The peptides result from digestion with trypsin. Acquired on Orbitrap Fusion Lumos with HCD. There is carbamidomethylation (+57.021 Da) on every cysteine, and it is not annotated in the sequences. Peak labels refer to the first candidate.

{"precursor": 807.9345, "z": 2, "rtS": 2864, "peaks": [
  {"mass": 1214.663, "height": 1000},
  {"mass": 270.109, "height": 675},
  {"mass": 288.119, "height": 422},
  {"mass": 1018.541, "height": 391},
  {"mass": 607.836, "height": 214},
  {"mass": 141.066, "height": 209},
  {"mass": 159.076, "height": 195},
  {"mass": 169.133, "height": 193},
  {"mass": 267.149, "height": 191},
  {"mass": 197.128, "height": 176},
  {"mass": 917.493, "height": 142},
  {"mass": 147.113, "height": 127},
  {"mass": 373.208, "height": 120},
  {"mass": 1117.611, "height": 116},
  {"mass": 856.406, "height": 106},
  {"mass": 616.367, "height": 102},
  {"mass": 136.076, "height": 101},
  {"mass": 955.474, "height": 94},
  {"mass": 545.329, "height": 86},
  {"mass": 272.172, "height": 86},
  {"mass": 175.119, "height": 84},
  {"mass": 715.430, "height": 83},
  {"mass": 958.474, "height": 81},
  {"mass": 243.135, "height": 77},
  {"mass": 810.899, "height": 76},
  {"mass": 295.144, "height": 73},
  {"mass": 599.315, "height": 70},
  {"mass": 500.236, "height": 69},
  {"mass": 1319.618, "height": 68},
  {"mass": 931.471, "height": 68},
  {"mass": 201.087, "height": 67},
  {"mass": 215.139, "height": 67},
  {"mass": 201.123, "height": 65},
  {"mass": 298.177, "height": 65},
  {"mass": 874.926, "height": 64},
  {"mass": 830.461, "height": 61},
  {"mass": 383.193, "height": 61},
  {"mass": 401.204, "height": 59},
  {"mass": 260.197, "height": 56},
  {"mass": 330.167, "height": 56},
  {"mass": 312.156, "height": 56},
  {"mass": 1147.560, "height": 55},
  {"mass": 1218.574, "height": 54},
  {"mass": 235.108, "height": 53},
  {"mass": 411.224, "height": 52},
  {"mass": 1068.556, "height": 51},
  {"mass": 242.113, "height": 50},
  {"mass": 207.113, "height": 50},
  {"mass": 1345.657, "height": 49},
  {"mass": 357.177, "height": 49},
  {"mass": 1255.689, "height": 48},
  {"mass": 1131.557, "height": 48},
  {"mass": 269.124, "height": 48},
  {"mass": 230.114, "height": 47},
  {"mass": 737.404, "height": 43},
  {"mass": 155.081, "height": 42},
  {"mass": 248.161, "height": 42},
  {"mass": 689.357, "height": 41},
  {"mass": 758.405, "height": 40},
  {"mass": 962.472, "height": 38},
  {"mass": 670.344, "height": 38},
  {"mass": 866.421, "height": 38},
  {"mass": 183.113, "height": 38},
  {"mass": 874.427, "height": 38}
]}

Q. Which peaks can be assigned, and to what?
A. 1214.663 (y12); 270.109 (b3-H2O); 288.119 (b3); 1018.541 (y10); 607.836 (y12²⁺); 141.066 (b2-H2O); 159.076 (b2); 169.133 (PV-CO internal); 197.128 (PV internal); 917.493 (y9); 147.113 (y1); 373.208 (a4); 1117.611 (y11); 616.367 (y6); 545.329 (y5); 715.430 (y7); 243.135 (EL internal); 500.236 (PVTSD internal); 215.139 (EL-CO internal); 201.123 (VT internal); 298.177 (PVT internal); 830.461 (y8); 383.193 (b4-H2O); 401.204 (b4); 260.197 (y2); 357.177 (VAGE internal); 183.113 (VT-H2O internal)

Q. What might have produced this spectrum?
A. GTELPVTSDVAGEVLK
Conf.: 0.99
Not ruled out: none close

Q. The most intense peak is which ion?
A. You are looking at y12 at m/z 1214.663, which corresponds to the last 12 residues (PVTSDVAGEVLK), charge 1+.